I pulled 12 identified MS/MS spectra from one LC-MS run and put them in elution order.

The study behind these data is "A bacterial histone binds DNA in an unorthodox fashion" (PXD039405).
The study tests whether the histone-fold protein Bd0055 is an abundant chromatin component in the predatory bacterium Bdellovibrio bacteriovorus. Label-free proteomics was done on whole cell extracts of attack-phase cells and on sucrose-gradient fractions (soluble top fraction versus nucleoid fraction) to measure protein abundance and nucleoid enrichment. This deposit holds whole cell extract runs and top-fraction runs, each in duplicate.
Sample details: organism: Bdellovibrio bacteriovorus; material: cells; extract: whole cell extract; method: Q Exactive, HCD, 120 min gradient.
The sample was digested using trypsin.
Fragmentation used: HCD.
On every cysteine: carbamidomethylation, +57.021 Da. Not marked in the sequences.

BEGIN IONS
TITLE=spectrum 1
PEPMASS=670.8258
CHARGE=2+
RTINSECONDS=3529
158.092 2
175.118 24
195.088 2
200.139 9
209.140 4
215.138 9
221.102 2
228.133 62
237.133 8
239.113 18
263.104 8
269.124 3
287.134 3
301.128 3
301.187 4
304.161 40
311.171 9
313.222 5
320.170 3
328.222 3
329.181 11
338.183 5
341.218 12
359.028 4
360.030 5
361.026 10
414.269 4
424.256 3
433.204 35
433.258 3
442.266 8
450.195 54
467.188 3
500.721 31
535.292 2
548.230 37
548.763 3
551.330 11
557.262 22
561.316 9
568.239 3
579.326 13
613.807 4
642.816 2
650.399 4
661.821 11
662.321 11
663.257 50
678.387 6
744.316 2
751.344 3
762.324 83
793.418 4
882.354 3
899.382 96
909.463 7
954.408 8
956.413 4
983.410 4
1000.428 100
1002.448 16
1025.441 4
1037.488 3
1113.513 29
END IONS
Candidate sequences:
- GGILTHVDDEER | confident, 99%
Mods: none
Chemical formula: C55H89N17O22
Calculated mass: 1339.6368 Da
Share of listed intensity explained: 88%
Bonds covered: 10 of 11
Matched peaks:
  1000.428 y8
  899.382 y7
  762.324 y6
  228.133 b3
  450.195 y7^2
  663.257 y5
  304.161 y2
  548.230 y4
  433.204 y3
  500.721 y8^2
  1113.513 y9
  175.118 y1
  557.262 y9^2
  239.113 int(TH)
  579.326 b6
  341.218 b4
  662.321 parent-18^2 iso1
  661.821 parent-18^2
  551.330 a6
  215.138 int(LT)
  200.139 a3
  561.316 b6-18
  237.133 int(HV)
  442.266 b5
  678.387 b7
  338.183 int(THV)
  313.222 a4
  613.807 y10^2
  983.410 y8-17
  650.399 a7
  414.269 a5
  793.418 b8
  209.140 int(HV-28)
  287.134 y2-17
  1037.488 b10
  424.256 b5-18
  882.354 y7-17
  328.222 int(ILT)
  467.188 int(HVDD)
  320.170 int(THV-18)
  744.316 y6-18
  221.102 int(TH-18)
  158.092 y1-17

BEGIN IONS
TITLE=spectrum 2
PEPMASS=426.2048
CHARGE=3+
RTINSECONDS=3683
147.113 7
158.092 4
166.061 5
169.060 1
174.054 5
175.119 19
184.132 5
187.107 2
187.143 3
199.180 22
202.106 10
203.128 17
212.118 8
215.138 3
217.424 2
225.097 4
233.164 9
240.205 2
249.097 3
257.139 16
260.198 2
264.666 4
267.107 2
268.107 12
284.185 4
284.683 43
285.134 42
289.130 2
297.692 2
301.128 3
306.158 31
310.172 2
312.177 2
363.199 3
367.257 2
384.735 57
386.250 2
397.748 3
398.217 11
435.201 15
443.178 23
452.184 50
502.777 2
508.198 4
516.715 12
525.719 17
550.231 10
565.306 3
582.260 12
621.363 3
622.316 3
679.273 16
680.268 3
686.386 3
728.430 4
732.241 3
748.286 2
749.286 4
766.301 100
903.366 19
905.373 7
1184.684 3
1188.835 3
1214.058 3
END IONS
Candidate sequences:
- IIFHSEDEMR | confident, 99%
Mods: none
Chemical formula: C55H85N15O18S
Calculated mass: 1275.5918 Da
Share of listed intensity explained: 62%
Bonds covered: 9 of 9
Matched peaks:
  766.301 y6
  452.184 y7^2
  285.134 int(FH)
  306.158 y2
  443.178 y7-18^2
  199.180 a2
  903.366 y7
  175.119 y1
  525.719 y8^2
  679.273 y5
  257.139 int(FH-28)
  435.201 y3
  516.715 y8-18^2
  582.260 y9^2
  398.217 int(IFH)
  550.231 y4
  225.097 int(HS)
  749.286 y6-17
  158.092 y1-17
  748.286 y6-18
  267.107 y4-17^2
  289.130 y2-17

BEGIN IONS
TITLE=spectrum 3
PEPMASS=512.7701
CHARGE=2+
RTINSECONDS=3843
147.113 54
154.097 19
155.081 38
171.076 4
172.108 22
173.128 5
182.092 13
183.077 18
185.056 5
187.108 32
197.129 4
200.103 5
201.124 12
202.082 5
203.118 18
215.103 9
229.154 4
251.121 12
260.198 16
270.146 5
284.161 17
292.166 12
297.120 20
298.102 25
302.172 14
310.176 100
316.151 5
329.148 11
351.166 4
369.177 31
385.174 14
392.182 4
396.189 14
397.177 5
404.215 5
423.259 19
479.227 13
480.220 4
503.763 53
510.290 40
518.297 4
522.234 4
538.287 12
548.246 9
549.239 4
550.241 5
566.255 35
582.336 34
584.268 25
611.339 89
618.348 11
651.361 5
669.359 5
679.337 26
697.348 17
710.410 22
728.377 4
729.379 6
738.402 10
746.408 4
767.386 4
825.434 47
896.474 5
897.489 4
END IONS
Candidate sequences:
- QADVTSIYK | confident, 99%
Mods: none
Chemical formula: C45H73N11O16
Calculated mass: 1023.5237 Da
Share of listed intensity explained: 64%
Bonds covered: 8 of 8
Matched peaks:
  310.176 y2
  611.339 y5
  147.113 y1
  503.763 parent-18^2
  825.434 y7
  510.290 y4
  187.108 int(DV-28)
  584.268 b6-18
  298.102 b3-17
  710.410 y6
  172.108 a2
  297.120 b3-18
  423.259 y3
  183.077 b2-17
  284.161 int(TSI-18)
  697.348 b7-18
  302.172 int(TSI)
  396.189 b4-18
  182.092 b2-18
  292.166 y2-18
  201.124 int(VT)
  215.103 int(DV)
  404.215 y7-18^2
  200.103 b2
  896.474 y8
  173.128 int(VT-28)
  316.151 int(DVT)

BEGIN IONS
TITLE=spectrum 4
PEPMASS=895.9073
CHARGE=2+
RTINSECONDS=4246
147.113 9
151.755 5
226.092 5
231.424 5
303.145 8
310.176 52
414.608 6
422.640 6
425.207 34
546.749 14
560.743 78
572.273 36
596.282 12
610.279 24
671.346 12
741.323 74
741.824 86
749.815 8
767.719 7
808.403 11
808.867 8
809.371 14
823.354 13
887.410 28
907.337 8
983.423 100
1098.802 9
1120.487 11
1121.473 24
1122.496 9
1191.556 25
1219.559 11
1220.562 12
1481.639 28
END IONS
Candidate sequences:
- YRQEFSGDHVFDYK | probable, 90%
Mods: none
Chemical formula: C82H111N21O25
Calculated mass: 1789.8060 Da
Share of listed intensity explained: 81%
Bonds covered: 6 of 13
Matched peaks:
  983.423 b8
  741.824 b12^2 iso1
  560.743 b9^2
  741.323 b12^2
  310.176 y2
  572.273 y4
  425.207 y3
  887.410 parent-17^2
  1481.639 b12
  1191.556 a10
  610.279 b10^2
  1220.562 b10 iso1
  671.346 y5
  1120.487 b9
  808.403 y6
  1219.559 b10
  147.113 y1
  303.145 b2-17

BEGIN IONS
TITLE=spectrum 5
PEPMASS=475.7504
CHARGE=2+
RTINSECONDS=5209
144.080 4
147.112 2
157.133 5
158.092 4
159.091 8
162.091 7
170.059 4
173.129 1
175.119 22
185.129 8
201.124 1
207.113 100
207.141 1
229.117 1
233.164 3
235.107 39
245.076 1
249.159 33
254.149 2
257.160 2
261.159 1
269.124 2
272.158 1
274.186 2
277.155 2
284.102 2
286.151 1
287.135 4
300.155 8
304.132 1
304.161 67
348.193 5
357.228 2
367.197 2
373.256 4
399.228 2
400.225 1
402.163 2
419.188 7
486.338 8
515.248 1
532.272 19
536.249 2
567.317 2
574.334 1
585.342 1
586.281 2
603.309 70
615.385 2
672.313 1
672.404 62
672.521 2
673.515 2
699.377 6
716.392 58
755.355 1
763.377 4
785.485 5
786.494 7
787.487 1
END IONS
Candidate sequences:
- SFIALDER | confident, 99%
Mods: none
Chemical formula: C42H67N11O14
Calculated mass: 949.4869 Da
Share of listed intensity explained: 69%
Bonds covered: 6 of 7
Matched peaks:
  207.113 a2
  603.309 y5
  304.161 y2
  716.392 y6
  235.107 b2
  175.119 y1
  532.272 y4
  300.155 int(ALD)
  185.129 int(IA)
  419.188 y3
  157.133 int(IA-28)
  348.193 b3
  287.135 y2-17
  158.092 y1-17
  233.164 int(FI-28)
  402.163 y3-17
  586.281 y5-17
  245.076 int(DE)
  201.124 int(LD-28)
  261.159 int(FI)
  286.151 y2-18
  229.117 int(LD)
  515.248 y4-17

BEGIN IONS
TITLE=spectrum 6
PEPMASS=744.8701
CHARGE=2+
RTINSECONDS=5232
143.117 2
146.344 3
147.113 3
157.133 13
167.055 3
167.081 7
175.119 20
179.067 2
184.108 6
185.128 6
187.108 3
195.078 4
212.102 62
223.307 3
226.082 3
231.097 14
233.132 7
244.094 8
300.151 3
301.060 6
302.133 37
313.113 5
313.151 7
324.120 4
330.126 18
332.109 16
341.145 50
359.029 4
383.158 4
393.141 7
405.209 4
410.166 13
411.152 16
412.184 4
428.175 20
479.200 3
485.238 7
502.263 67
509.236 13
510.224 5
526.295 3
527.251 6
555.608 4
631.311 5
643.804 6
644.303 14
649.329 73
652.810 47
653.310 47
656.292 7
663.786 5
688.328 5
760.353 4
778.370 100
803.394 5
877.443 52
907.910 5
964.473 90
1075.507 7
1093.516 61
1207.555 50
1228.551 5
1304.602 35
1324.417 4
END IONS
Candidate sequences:
- LAPNESVEFPTER | confident, 99%
Mods: none
Chemical formula: C65H101N17O23
Calculated mass: 1487.7256 Da
Share of listed intensity explained: 79%
Bonds covered: 11 of 12
Matched peaks:
  778.370 y6
  964.473 y8
  649.329 y5
  502.263 y4
  212.102 int(PN)
  1093.516 y9
  877.443 y7
  1207.555 y10
  341.145 int(PNE)
  653.310 y11^2 iso1
  652.810 y11^2
  1304.602 y11
  428.175 int(PNES)
  175.119 y1
  231.097 int(TE)
  644.303 y11-17^2
  157.133 a2
  244.094 int(NE)
  1075.507 y9-18
  656.292 int(PNESVE)
  485.238 y4-17
  643.804 y11-18^2
  184.108 int(PN-28)
  185.128 b2
  688.328 y12^2
  631.311 y5-18
  405.209 y3
  760.353 y6-18
  412.184 int(APNE)
  226.082 int(NE-18)
  187.108 int(SV)

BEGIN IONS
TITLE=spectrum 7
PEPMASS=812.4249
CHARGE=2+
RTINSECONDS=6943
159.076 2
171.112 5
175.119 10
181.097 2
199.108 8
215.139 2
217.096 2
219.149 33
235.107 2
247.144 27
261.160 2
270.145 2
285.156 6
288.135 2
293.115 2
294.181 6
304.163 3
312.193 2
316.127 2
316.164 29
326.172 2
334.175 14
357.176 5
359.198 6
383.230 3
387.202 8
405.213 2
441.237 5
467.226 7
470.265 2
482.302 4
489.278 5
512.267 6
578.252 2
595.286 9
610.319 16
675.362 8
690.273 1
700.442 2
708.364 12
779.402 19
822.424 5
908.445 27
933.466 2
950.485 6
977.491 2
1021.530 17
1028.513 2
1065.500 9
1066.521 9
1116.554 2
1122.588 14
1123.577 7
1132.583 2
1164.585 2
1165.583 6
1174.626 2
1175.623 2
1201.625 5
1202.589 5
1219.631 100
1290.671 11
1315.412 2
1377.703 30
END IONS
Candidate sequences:
- VFSAPTLEAIQYER | confident, 99%
Mods: none
Chemical formula: C74H114N18O23
Calculated mass: 1622.8304 Da
Share of listed intensity explained: 81%
Bonds covered: 12 of 13
Matched peaks:
  1219.631 y10
  219.149 a2
  1377.703 y12
  316.164 b3-18
  247.144 b2
  908.445 y7
  779.402 y6
  1021.530 y8
  610.319 y10^2
  1122.588 y9
  334.175 b3
  708.364 y5
  1290.671 y11
  175.119 y1
  595.286 y4
  199.108 int(PT)
  387.202 b4-18
  467.226 y3
  512.267 int(PTLEA)
  294.181 int(PTL-18)
  1201.625 y10-18
  441.237 int(PTLE)
  357.176 int(SAPT)
  171.112 int(PT-28)
  1202.589 y10-17
  304.163 y2
  383.230 int(APTL)
  217.096 int(FS-18)
  235.107 int(FS)
  270.145 int(APT)
  312.193 int(PTL)
  578.252 y4-17
  181.097 int(PT-18)
  405.213 b4
  293.115 int(YE)
  215.139 int(TL)
Probable second peptide in the scan: SAGNQVDQFWSNIR, charge 2, m/z 811.39; its peaks: b2 159.076, y4 489.278, y5 675.362, y6 822.424, y7 950.485, y9 1164.585

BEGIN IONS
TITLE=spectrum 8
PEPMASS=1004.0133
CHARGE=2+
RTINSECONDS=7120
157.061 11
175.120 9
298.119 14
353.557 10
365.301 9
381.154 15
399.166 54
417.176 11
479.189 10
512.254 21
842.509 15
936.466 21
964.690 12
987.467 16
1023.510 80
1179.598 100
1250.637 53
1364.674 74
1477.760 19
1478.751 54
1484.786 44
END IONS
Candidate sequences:
- EWTIINAGVSGSTTASGLSR | probable, 90%
Mods: none
Chemical formula: C85H139N25O31
Calculated mass: 2006.0069 Da
Share of listed intensity explained: 70%
Bonds covered: 8 of 19
Matched peaks:
  1179.598 y13
  1023.510 y11
  1364.674 y15
  399.166 b3-18
  1250.637 y14
  512.254 y11^2
  936.466 y10
  1477.760 y16
  298.119 b2-18
  417.176 b3
  175.120 y1

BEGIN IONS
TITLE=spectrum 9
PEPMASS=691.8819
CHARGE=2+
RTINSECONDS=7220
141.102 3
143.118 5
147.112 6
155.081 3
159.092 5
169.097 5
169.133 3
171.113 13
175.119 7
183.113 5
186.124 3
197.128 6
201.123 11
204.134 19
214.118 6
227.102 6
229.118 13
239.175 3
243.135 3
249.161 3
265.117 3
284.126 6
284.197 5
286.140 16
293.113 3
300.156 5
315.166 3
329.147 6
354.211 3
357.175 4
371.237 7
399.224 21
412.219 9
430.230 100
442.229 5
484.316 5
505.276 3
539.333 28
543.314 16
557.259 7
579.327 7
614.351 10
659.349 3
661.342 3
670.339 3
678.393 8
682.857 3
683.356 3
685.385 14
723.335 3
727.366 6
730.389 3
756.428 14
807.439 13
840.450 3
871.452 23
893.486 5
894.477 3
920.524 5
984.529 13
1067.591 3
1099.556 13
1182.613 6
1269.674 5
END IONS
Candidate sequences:
- LGLDLDAAALPEGK | confident, 99%
Mods: none
Chemical formula: C61H103N15O21
Calculated mass: 1381.7453 Da
Share of listed intensity explained: 66%
Bonds covered: 12 of 13
Matched peaks:
  430.230 y4
  871.452 y9
  399.224 b4
  204.134 y2
  543.314 y5
  286.140 int(GLD)
  685.385 y7
  756.428 y8
  229.118 int(LD)
  1099.556 y11
  984.529 y10
  171.113 b2
  201.123 int(LD-28)
  614.351 y6
  412.219 y4-18
  227.102 int(PE)
  147.112 y1
  329.147 int(DAAA)
  284.126 int(PEG)
  214.118 int(AAA)
  1269.674 y13
  143.118 a2
  300.156 int(LDA)
  284.197 b3
  315.166 y3-18
  186.124 y2-18
  840.450 b9

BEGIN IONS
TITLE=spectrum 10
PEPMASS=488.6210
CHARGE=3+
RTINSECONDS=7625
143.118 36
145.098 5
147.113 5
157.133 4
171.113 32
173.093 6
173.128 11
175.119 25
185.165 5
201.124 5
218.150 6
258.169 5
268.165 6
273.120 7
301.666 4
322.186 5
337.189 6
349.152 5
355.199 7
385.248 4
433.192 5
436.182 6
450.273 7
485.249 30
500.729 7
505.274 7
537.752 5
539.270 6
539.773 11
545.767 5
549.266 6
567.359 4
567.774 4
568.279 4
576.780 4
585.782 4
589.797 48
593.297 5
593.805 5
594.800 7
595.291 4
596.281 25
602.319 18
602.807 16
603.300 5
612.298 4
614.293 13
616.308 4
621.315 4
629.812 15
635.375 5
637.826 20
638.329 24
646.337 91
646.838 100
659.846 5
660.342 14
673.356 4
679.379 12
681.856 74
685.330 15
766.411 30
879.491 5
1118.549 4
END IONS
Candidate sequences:
- ATLVSILSANYIAK | probable, 90%
Mods: none
Chemical formula: C67H114N16O20
Calculated mass: 1462.8395 Da
Share of listed intensity explained: 10%
Bonds covered: 7 of 13
Matched peaks:
  766.411 y7
  679.379 y6
  268.165 b3-18
  218.150 y2
  173.093 b2
  201.124 y2-17
  879.491 y8
  145.098 a2
  147.113 y1
  567.359 b6-18
  385.248 b4

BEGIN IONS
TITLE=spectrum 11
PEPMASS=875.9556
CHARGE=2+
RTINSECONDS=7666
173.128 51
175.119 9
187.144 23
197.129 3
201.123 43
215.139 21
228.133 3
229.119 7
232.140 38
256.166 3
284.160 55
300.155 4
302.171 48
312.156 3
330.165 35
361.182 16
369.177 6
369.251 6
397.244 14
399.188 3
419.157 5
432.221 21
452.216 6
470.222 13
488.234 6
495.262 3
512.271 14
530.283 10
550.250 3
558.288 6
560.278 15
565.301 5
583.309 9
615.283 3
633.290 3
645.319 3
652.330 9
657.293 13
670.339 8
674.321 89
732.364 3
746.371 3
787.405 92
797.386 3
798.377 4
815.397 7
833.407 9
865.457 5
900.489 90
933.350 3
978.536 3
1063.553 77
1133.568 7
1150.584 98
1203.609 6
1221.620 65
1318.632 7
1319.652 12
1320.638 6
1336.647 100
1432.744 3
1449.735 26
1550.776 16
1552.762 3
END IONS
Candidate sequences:
- SLTLDASYLINQAEGR | confident, 99%
Mods: none
Chemical formula: C75H123N21O27
Calculated mass: 1749.8897 Da
Share of listed intensity explained: 89%
Bonds covered: 14 of 15
Matched peaks:
  1336.647 y12
  1150.584 y10
  787.405 y7
  900.489 y8
  674.321 y6
  1063.553 y9
  1221.620 y11
  284.160 b3-18
  173.128 a2
  302.171 b3
  201.123 b2
  232.140 y2
  330.165 int(TLD)
  1449.735 y13
  187.144 int(LT-28)
  215.139 int(LT)
  432.221 y4
  1550.776 y14
  361.182 y3
  560.278 y5
  512.271 b5-18
  397.244 b4-18
  657.293 y6-17
  530.283 b5
  175.119 y1
  833.407 b8-18
  583.309 b6-18
  670.339 b7-18
  1318.632 y12-18
  229.119 int(LD)
  1203.609 y11-18
  300.155 int(LDA)
  312.156 int(TLD-18)
  228.133 int(IN)
  197.129 int(LT-18)

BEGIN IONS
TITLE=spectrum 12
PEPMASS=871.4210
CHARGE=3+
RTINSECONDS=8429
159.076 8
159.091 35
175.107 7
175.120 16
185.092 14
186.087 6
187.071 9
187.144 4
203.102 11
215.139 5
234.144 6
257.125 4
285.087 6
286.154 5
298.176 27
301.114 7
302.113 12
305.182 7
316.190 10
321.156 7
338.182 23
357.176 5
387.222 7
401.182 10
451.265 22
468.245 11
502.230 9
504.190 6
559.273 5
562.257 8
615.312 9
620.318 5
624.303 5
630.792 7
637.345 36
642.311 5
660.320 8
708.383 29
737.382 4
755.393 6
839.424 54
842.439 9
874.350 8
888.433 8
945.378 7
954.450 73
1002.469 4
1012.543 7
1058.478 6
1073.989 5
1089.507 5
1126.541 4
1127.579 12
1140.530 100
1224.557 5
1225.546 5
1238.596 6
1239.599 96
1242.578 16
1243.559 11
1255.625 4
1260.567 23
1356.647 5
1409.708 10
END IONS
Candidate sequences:
- TTLAGDTLDNSNGIVWDMAWLYR | confident, 99%
Mods: none
Chemical formula: C116H174N30O37S
Calculated mass: 2611.2377 Da
Share of listed intensity explained: 78%
Bonds covered: 19 of 22
Matched peaks:
  1140.530 y8
  1239.599 y9
  954.450 y7
  839.424 y6
  637.345 y4
  159.091 W immonium
  708.383 y5
  298.176 b3-18
  1260.567 b13
  338.182 y2
  451.265 y3
  175.120 y1
  185.092 b2-18
  302.113 int(WD)
  203.102 b2
  1243.559 b13-17
  401.182 int(VWD)
  316.190 b3
  1409.708 y11
  562.257 y8-17^2
  888.433 b9
  660.320 b7
  387.222 b4
  321.156 y2-17
  175.107 a2
  504.190 int(WDMA)
  755.393 b8-18
  559.273 b6
  1089.507 b11
  286.154 int(VW)
  215.139 int(TL)
  357.176 int(LAGD)
  620.318 y4-17
  642.311 b7-18
  1002.469 b10
  187.144 int(TL-28)